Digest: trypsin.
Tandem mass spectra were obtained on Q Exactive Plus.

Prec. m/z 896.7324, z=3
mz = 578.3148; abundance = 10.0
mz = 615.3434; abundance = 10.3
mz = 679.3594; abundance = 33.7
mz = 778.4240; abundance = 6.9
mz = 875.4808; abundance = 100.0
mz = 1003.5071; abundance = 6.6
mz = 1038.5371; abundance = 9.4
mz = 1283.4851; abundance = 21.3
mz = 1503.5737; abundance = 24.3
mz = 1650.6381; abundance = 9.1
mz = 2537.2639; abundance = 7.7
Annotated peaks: 578.3148 (y6), 679.3594 (y7), 778.4240 (y8), 875.4808 (y9), 1038.5371 (y10), 1283.4851 (b10), 1503.5737 (b12), 1650.6381 (b13)
Peptide matches:
1. SDDEIRYEC[Carbamidomethyl]N[Deamidated]YGFYPVTGSTVSK (confidence 80%)